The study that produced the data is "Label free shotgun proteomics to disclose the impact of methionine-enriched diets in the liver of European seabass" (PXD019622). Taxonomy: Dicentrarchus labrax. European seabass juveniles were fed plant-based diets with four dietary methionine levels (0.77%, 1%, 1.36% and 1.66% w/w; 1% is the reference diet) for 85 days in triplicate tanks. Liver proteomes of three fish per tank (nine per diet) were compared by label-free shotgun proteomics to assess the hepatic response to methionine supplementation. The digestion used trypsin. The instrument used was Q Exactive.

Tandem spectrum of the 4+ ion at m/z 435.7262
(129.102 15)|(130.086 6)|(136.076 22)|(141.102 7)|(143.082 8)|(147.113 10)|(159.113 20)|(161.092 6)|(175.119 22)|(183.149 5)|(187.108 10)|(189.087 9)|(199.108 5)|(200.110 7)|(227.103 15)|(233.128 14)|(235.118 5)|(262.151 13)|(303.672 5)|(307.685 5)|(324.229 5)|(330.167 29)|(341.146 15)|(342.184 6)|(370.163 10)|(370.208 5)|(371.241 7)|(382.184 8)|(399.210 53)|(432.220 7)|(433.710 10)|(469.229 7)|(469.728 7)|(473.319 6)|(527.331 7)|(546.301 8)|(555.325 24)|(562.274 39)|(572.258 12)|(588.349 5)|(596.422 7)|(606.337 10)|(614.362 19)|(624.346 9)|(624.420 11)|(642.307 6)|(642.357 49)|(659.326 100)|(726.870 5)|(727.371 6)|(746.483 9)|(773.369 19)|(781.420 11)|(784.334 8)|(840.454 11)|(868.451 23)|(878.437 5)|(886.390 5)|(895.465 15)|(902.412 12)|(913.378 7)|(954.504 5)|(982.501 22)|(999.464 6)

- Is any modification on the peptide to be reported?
  None to report.

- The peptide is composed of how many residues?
  Length: 15 residues.

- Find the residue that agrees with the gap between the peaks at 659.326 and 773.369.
  They sit 114.043 apart, and that matches asparagine (N) (residue mass 114.043).

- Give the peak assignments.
  175.12 → y1 +R
262.15 → y2 +S
399.21 → y3 +H
200.11 → y3(2+)
562.27 → y4 +Y
659.33 → y5 +P
330.17 → y5(2+)
773.37 → y6 +N
902.41 → y7 +E
999.46 → y8 +P
726.87 → y12(2+)
187.11 → b2 +VS
382.18 → y3-NH3
159.11 → a2
161.09 → ST-CO internal
189.09 → ST internal
199.11 → PE-CO internal
227.10 → PE internal
341.15 → PEN internal
432.22 → STSR internal
136.08 → immonium Y
727.37 → y12(2+) isotope

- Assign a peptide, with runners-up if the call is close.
  - VSTSRPLPENPYHSR, probability 99%

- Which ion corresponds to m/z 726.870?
  m/z 726.870 is y12(2+): the last 12 residues (SRPLPENPYHSR), charge 2+.

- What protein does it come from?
  NADH dehydrogenase [ubiquinone] 1 alpha subcomplex subunit 8 (ndufa8, A0A8P4KGE9), residues 130 to 144.

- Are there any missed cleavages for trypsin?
  None were missed.